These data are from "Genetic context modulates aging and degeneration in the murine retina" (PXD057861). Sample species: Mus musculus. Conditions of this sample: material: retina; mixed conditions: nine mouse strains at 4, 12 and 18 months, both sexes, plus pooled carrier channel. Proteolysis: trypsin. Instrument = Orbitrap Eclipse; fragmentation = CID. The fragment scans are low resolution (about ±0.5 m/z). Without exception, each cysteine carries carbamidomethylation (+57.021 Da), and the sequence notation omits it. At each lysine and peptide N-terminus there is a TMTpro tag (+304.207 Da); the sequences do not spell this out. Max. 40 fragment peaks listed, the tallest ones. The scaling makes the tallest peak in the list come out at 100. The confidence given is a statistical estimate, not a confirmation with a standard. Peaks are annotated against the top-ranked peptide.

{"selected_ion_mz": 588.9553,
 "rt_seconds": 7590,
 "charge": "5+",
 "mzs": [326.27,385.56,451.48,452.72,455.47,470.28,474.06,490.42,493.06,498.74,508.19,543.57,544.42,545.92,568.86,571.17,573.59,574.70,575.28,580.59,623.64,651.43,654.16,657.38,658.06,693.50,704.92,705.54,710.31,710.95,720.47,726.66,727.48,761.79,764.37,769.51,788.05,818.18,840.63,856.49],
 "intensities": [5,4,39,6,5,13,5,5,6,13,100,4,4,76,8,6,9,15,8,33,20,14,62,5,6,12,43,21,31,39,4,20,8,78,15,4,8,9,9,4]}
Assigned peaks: y1 +K 451.48, y2 +E 580.59, y3 +A 651.43, y3++ 326.27, y4 +L 764.37, y10++ 654.16, y11++ +I 710.31, b3++ +KLE 490.42, b7++ 704.92, b8++ +I 761.79, b9++ +I 818.18
Candidates, best first:
- KLELSDNIISGGLEVLAEK 0.90
Modifications: only the fixed ones
Error: +1.2 ppm
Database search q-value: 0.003
Protein: Acidic leucine-rich nuclear phosphoprotein 32 family member E (Anp32e, P97822)
Location: 68-86
Taxon: Mus musculus
Observed mass: 2939.740 Da
Stretches of unproven order: K1-E3, L4-N7, S10-V15